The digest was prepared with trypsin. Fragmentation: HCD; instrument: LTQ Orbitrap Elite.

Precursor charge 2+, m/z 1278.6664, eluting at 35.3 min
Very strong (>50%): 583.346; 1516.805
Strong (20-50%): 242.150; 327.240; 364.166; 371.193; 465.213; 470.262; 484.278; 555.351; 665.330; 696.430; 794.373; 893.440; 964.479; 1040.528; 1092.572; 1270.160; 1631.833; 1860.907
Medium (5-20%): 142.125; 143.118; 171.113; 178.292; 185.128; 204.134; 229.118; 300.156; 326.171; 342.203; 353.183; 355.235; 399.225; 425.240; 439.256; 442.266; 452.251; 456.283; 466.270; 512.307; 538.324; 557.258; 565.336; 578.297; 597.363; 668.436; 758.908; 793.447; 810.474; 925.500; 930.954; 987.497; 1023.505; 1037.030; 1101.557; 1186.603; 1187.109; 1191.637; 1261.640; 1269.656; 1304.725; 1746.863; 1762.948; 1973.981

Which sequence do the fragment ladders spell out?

Taking the precursor at m/z 1278.6664 with its charge of 2+, we get a neutral mass of 2555.318 Da.

y ions: C-terminus first, starting mass water plus a proton (19.018):
y2 204.134: +185.116 = a gap that may be G + K (this step gives no order)
y3 364.166: +160.032 = C(+57.02)
y4 465.213: +101.047 = T
y5 578.297: +113.084 = L/I
y6 665.330: +87.033 = S
y7 794.373: +129.043 = E
y8 893.440: +99.067 = V
y9 964.479: +71.039 = A
y10 1092.572: +128.093 = K
y11 1191.637: +99.065 = V
y12 1304.725: +113.088 = L/I
y14 1516.805: +212.080 = a gap that may be D + P (this step gives no order)
y15 1631.833: +115.028 = D
y16 1746.863: +115.030 = D
y17 1860.907: +114.044 = N
y18 1973.981: +113.074 = L/I
Step from the last y ion to MH+: 582.34 = unidentified residues

For the b series, read from the N-terminus and start from a proton (1.007):
b2 185.128: +184.121 = a gap that may be A + L/I (this step gives no order)
b3 242.150: +57.022 = G
b4 355.235: +113.085 = L/I
b5 484.278: +129.043 = E
b6 583.346: +99.068 = V
b7 696.430: +113.084 = L/I
b8 810.474: +114.044 = N
b9 925.500: +115.026 = D
b10 1040.528: +115.028 = D
b ion 1762.948: +722.420 = unidentified residues

These singly charged ions give only part of the sequence: (184.121 Da)GLEVLNDD(212.080 Da)LVKAVESLTC(cam)(185.116 Da). Mass does not tell L from I, so L stands for either.

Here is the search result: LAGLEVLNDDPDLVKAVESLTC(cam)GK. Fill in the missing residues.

- LA: calculated 184.121, observed 184.121
- PD: calculated 212.080, observed 212.080
- GK: calculated 185.116, observed 185.116
Calculated mass 2555.315 Da; observed 2555.318 Da.

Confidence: 0.99
Peak assignments:
- y2, 204.134
- y3, 364.166
- y4, 465.213
- y5, 578.297
- y6, 665.330
- y7, 794.373
- y8, 893.440
- y9, 964.479
- y10, 1092.572
- y11, 1191.637
- y12, 1304.725
- y14, 1516.805
- y14++, 758.908
- y15, 1631.833
- y16, 1746.863
- y17, 1860.907
- y17++, 930.954
- y18, 1973.981
- y18++, 987.497
- y19++, 1037.030
- y20++, 1101.557
- y22++, 1186.603
- b2, 185.128
- b3, 242.150
- b4, 355.235
- b5, 484.278
- b6, 583.346
- b7, 696.430
- b8, 810.474
- b9, 925.500
- b10, 1040.528
- b17, 1762.948
- b5-H2O, 466.270
- b6-H2O, 565.336
- b8-NH3, 793.447
- b10-NH3, 1023.505
- a4, 327.240
- a5, 456.283
- a6, 555.351
- a7, 668.436
- p-H2O++, 1269.656
- p-NH3++, 1270.160
- GL-CO internal, 143.118
- GL internal, 171.113
- EV internal, 229.118
- GLE internal, 300.156
- PDL internal, 326.171
- LEV internal, 342.203
- AGLE internal, 371.193
- GLEV internal, 399.225
- PDLV internal, 425.240
- y22++ iso1, 1187.109